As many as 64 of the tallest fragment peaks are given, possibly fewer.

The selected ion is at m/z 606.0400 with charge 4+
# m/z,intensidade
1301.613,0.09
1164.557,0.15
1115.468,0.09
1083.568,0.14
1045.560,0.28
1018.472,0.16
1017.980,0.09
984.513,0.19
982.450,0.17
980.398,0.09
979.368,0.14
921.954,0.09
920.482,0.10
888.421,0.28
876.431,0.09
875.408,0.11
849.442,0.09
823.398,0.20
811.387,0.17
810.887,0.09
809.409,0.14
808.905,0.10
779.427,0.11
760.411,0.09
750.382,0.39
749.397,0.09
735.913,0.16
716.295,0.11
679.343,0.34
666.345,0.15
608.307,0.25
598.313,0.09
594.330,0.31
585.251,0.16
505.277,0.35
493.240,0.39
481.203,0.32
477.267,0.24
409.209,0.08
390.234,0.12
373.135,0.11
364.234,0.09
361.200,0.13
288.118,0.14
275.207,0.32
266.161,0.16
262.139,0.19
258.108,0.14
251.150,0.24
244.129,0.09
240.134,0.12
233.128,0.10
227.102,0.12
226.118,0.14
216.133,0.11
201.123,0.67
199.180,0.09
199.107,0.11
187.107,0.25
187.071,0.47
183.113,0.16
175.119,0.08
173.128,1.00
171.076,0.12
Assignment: VTGEADVEFATHEDAVAAMSKDK
P(correct): 98%
Modifications: none
Chemical formula: C102H161N27O39S
Precursor error: +5.9 ppm
Backbone bonds with an ion: 15 of 22
Neutral mass: 2420.131 Da
Stretches of unproven order: V1-T2, G3-E4, D6-V7, F9-T11, E13-D14, D22-K23
Marked peaks: y2 = 262.139, y3 = 390.234, y4 = 477.267, y5 = 608.307, y6 = 679.343, y7 = 750.382, y8 = 849.442, y9 = 920.482, y11 = 1164.557, y12 = 1301.613, y15^2+ = 810.887, y16^2+ = 875.408, y18^2+ = 982.450, y19^2+ = 1017.980, b2 = 201.123, y2-18 = 244.129, y3-17^2+ = 187.107, b2-18 = 183.113, b3-18 = 240.134, a2 = 173.128, GE internal = 187.071, SK internal = 216.133, GEA internal = 258.108, TGE internal = 288.118, GEAD internal = 373.135, y15^2+ isotope = 811.387

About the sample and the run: This one is from Homo sapiens. Experimental condition: material: cultured cells; fraction: HILIC fraction 14. The protease here was trypsin. Fragmented using HCD.